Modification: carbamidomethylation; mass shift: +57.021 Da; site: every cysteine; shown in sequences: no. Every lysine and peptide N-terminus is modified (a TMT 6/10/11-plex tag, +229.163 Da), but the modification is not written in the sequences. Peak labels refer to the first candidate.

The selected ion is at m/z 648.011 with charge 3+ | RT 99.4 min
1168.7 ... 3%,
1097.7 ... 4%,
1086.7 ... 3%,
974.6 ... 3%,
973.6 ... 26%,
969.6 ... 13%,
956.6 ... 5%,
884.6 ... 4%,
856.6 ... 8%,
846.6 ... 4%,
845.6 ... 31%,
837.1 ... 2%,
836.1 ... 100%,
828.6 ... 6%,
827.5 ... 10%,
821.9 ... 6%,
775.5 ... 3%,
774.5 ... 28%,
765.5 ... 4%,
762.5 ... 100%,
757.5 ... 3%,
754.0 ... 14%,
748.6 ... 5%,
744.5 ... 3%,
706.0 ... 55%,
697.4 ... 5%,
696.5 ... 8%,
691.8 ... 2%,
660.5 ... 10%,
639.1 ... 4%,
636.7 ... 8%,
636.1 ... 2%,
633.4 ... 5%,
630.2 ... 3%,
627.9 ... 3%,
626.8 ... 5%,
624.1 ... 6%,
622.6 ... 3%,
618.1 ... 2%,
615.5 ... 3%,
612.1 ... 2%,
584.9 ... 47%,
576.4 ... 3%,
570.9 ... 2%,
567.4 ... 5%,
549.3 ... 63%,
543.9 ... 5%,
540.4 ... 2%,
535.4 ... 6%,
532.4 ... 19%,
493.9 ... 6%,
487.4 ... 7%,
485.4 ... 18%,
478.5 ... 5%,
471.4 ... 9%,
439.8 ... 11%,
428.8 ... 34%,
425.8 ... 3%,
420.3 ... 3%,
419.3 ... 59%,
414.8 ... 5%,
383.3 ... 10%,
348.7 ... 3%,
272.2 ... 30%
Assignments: {"836.1": "b12^2+", "762.5": "b11^2+", "549.3": "b7^2+", "419.3": "y3", "706.0": "b10^2+", "584.9": "b8^2+", "428.8": "b5^2+", "845.6": "y7", "272.2": "y2", "774.5": "y6", "973.6": "y8", "532.4": "y4", "485.4": "b6^2+", "969.6": "b6", "660.5": "y5", "856.6": "b5", "696.5": "b4", "487.4": "y8^2+", "624.1": "y10^2+", "956.6": "y8-NH3", "543.9": "y9^2+", "567.4": "b3", "884.6": "b13^2+", "846.6": "y7 iso1", "1097.7": "b7", "974.6": "y8 iso1", "757.5": "y6-NH3", "775.5": "y6 iso1", "1086.7": "y9", "420.3": "y3 iso1", "1168.7": "b8"}
First choice: HSLECIQANQIFPR [confident]
Modifications: only the fixed ones
Formula: C82[13C]4H137N24[15N]O24S
Calculated monoisotopic mass: 1941.0094 Da
Matched intensity: 82%
Backbone bonds with an ion: 11 of 13
From protein: Phosphatidylinositol-3,5-bisphosphate 3-phosphatase MTMR3 (MTMR3, Q13615)
Location: 7-20
Observed mass: 1941.011 Da

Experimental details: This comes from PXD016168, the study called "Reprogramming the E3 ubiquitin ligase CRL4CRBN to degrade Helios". The sample originates from Homo sapiens. Recorded for this sample: run type: fraction series; strain: Jurkat; material: cells; health: T-cell acute lymphoblastic leukemia cell line; time: 4 hours; tmt channels: vehicle (DMSO) x3, ALV1 1 µM, ALV2 1 µM; fraction: 19. Digestion protease: trypsin. Instrument: Orbitrap Fusion Lumos, CID. Fragment tolerance: 0.5 m/z.